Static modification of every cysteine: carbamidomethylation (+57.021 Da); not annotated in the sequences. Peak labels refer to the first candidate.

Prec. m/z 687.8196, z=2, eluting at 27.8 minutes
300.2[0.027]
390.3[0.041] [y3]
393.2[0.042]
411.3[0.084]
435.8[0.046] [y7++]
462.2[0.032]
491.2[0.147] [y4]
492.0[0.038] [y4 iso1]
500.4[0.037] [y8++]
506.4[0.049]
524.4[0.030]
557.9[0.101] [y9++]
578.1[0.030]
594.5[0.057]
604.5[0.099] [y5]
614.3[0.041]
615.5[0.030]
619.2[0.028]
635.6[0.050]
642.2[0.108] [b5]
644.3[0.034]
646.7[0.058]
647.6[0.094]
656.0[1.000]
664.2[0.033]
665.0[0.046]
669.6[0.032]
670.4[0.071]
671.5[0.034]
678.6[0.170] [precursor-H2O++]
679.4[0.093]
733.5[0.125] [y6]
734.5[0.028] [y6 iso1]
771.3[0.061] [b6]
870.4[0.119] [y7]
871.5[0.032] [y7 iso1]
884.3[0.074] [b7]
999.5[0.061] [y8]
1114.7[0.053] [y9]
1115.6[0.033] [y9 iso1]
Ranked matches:
1. M[Oxidation]LDEHEITSQR (99%)
Modified residues: oxidation on M1 | Chemical formula: C55H91N17O22S | Calculated mass: 1373.6245 Da | Error: +0.1 ppm | Backbone bonds with an ion: 7 of 10 | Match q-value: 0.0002 | Protein: Cytokinin riboside 5'-monophosphate phosphoribohydrolase (NWMN_0649, A0A0H3KBF3) | Residues: 67-77 | Measured neutral mass: 1373.625 Da

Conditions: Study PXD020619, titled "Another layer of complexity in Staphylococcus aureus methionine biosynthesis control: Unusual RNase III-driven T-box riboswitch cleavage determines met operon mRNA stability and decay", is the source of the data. The specimen is from Staphylococcus aureus subsp. aureus str. Newman. Conditions of this sample: strain: Newman; material: cells; medium: chemically defined medium without methionine; treatment: methionine addition after methionine deprivation; dose: 10 mM methionine; time: 60 min after methionine addition; method: Orbitrap Elite, label-free. Peptides were produced with trypsin as the protease. Spectra were acquired by CID fragmentation. Fragment m/z values are accurate only to about 0.5.